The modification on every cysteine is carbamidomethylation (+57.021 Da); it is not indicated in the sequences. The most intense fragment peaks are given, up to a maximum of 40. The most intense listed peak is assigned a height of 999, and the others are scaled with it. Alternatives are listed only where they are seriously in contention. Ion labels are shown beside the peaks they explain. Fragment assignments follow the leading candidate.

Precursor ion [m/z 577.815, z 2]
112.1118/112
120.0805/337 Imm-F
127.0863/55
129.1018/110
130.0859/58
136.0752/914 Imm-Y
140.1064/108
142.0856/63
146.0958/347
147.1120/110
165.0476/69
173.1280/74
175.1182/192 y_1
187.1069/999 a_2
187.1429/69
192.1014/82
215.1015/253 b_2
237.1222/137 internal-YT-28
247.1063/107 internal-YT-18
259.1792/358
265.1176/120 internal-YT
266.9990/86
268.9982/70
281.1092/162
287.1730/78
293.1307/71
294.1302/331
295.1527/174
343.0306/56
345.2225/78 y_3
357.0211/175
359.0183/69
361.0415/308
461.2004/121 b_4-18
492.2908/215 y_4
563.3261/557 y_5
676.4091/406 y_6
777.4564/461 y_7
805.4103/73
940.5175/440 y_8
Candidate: DVYTIAFGIR
Certainty: 99%
Modified residues: none
Explained intensity: 62%
Protein match: 2-methoxy-6-polyprenyl-1,4-benzoquinol methylase, mitochondrial (COQ5, A0AAV5QUD5)
Precursor neutral mass: 1153.615 Da

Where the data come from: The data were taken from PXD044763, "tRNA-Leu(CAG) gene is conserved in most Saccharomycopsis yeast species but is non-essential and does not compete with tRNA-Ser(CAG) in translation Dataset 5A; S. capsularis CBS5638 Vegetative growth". organism=Saccharomycopsis capsularis. Experimental condition: strain: CBS5638; material: cells; time: 3 days (vegetative growth); medium: YPD agar. Proteins were proteolysed with trypsin. Run on Q Exactive. Multiply charged fragments may be listed at their singly charged m/z, since the data were charge-deconvoluted.